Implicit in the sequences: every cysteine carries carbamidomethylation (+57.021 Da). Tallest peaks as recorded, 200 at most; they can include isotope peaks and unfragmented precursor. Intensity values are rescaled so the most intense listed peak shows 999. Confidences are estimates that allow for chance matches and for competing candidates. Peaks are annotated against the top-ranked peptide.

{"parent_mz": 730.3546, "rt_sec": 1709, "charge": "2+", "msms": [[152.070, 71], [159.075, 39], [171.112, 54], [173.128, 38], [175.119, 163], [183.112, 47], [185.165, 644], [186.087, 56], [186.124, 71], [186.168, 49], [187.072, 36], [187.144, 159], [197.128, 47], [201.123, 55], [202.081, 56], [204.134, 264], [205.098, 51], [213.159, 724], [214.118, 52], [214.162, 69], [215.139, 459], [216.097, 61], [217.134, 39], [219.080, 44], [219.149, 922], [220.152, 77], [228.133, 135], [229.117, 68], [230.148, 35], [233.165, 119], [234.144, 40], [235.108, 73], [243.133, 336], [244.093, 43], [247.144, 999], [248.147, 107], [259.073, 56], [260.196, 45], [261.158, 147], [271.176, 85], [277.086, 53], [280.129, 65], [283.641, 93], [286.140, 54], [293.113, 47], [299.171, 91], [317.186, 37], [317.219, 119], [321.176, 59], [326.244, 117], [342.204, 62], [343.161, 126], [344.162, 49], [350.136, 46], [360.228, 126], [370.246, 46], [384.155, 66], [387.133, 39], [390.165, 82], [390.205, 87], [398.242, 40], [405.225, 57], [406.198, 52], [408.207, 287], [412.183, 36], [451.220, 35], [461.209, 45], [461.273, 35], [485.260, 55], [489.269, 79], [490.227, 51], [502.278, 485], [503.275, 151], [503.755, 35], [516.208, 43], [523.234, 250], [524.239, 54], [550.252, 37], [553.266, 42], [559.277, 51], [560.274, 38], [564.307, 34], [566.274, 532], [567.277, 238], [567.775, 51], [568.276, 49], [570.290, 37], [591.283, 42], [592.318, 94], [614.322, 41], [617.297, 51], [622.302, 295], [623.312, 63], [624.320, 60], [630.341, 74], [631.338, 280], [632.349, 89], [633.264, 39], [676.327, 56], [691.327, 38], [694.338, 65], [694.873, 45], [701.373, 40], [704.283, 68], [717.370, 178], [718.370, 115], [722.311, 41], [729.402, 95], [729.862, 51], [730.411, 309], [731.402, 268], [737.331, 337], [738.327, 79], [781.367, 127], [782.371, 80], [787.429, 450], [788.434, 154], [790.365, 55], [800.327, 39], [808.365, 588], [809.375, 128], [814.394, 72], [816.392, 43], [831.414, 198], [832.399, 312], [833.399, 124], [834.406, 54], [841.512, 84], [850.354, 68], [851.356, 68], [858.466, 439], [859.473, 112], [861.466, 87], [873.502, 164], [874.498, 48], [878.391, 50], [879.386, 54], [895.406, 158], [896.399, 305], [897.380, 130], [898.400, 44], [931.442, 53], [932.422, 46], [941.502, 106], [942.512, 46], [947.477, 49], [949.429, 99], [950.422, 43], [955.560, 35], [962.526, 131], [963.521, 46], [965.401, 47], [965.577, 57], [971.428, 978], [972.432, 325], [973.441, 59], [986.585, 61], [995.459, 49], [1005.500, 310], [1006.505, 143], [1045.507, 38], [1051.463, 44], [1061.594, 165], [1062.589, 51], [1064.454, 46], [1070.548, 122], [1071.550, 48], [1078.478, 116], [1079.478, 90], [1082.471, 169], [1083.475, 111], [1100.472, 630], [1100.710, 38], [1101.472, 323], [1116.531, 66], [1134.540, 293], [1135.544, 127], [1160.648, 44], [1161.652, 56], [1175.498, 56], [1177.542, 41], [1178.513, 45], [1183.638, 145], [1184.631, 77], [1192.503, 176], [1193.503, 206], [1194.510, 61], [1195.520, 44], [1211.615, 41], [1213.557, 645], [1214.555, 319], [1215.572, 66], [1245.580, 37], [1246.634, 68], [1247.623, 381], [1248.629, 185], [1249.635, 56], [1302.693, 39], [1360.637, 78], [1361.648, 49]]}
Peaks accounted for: 234.144 y2 +SK; 321.176 y3 +S; 408.207 y4 +S; 523.234 y5 +D; 622.302 y6 +V; 737.331 y7 +D; 808.365 y8 +A; 971.428 y9 +Y; 1100.472 y10 +E; 1213.557 y11 +L; 247.144 b2 +VF; 360.228 b3 +L; 489.269 b4 +E; 1082.471 y10-18; 219.149 a2; 461.273 a4; 286.140 internal ADV; 350.136 internal YAD; 406.198 internal LEY; 553.266 internal FLEY; 220.152 a2 13C; 248.147 b2 13C; 524.239 y5 13C; 809.375 y8 13C; 972.432 y9 13C; 973.441 y9 13C2; 1083.475 y10-18 13C; 1101.472 y10 13C; 1214.555 y11 13C
Peptide: VFLEYADVDSSSK [confident]
Modifications: none
Molecular formula: C65H98N14O24
Theoretical neutral mass: 1458.6878 Da
Intensity explained: 31%
Bonds covered: 10 of 12
Observed mass: 1458.695 Da

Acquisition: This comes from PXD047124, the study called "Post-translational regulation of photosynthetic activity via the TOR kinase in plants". The sample material stems from Nicotiana benthamiana. Sample details: material: leaf. Protease: trypsin. The mass spectrometer used was Q Exactive, with HCD as the fragmentation method.